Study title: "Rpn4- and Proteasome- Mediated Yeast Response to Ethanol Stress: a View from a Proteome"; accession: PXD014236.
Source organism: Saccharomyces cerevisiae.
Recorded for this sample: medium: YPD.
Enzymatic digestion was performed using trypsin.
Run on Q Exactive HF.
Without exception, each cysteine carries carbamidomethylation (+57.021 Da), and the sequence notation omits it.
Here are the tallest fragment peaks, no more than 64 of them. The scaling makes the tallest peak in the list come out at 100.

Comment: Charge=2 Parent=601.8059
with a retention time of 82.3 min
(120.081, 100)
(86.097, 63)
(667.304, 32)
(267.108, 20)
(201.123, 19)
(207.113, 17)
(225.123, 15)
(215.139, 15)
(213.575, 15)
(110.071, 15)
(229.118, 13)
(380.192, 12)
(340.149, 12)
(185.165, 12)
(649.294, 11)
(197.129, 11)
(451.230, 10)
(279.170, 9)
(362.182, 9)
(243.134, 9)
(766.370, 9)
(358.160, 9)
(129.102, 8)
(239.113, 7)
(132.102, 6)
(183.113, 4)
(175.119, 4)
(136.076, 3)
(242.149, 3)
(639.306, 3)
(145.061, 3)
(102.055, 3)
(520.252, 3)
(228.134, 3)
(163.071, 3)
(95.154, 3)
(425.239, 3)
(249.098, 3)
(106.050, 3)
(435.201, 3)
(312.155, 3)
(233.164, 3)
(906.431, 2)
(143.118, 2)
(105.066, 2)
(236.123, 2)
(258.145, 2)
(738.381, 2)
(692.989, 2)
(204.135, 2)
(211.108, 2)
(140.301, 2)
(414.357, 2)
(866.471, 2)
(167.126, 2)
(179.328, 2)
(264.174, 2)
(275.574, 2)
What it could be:
1. HEIASEVASFL: firm, 99%
Theoretical neutral mass: 1201.5979 Da
Error: -0.5 ppm
Share of listed intensity explained: 73%
Bonds covered: 7 of 10
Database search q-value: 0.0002
Peak labels: 120.081 [Imm-F]; 86.097 [Imm-L/I]; 667.304 [b6]; 267.108 [b2]; 201.123 [EV-CO internal]; 225.123 [EI-H2O internal]; 215.139 [EI-CO internal]; 110.071 [Imm-H]; 229.118 [EV internal]; 380.192 [b3]; 649.294 [b6-H2O]; 451.230 [b4]; 279.170 [y2]; 362.182 [b3-H2O]; 243.134 [EI internal]; 766.370 [b7]; 239.113 [a2]; 132.102 [y1]; 639.306 [a6]; 102.055 [Imm-E]; 520.252 [b5-H2O]; 249.098 [b2-H2O]; 906.431 [b9-H2O]; 258.145 [VAS internal]; 738.381 [a7]; 211.108 [EV-H2O internal]